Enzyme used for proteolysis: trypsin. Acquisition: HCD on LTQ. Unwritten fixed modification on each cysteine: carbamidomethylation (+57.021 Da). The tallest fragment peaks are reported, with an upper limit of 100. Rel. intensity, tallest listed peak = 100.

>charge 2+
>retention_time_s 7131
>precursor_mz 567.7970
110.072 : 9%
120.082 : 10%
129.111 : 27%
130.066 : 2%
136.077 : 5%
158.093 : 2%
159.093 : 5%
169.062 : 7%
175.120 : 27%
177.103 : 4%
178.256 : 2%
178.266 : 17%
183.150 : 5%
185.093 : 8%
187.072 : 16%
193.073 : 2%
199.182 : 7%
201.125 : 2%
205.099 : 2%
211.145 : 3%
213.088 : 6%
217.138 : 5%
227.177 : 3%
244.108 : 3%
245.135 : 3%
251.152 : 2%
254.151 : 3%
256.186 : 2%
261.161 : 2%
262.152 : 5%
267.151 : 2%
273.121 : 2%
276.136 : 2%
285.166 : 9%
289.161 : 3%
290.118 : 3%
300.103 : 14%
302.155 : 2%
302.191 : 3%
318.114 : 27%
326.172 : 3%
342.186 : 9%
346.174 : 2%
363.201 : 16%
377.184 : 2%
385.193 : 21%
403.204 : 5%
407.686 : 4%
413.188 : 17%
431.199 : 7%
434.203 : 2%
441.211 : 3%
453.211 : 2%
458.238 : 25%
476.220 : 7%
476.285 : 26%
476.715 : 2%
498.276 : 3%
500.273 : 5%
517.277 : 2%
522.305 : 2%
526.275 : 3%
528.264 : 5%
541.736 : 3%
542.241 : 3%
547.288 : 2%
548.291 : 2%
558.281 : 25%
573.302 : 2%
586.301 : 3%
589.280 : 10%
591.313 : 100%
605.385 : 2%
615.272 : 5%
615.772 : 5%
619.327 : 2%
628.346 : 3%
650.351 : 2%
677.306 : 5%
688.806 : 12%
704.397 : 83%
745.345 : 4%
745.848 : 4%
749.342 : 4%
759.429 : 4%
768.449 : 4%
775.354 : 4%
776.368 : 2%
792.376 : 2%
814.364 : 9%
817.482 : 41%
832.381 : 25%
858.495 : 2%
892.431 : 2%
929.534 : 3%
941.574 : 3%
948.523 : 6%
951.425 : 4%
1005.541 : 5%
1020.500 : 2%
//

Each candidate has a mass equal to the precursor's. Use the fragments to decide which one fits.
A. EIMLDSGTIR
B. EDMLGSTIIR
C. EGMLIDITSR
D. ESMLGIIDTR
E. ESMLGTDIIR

Which one? C, EGMLIDITSR. Matched b and y ions by option: 3 for A, 2 for B, 12 for C, 2 for D and 2 for E.

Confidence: near certain, 99%
Matched peaks: 158.09 y1-NH3; 169.06 b2-H2O; 175.12 y1; 187.07 b2; 199.18 internal LI-CO; 217.14 internal ML-CO; 227.18 internal LI; 245.14 internal ML; 262.15 y2; 290.12 a3; 300.10 b3-H2O; 302.16 internal GML; 318.11 b3; 346.17 y3-NH3; 363.20 y3; 403.20 a4; 413.19 b4-H2O; 431.20 b4; 476.29 y4; 526.28 b5-H2O; 573.30 y5-H2O; 591.31 y5; 704.40 y6; 817.48 y7; 948.52 y8; 1005.54 y9
Probable co-eluting peptide: DPIFFMHHCNIDR (3+), giving 213.09 b2; 326.17 b3; 517.28 y4; 677.31 y5; 814.36 y6; 951.43 y7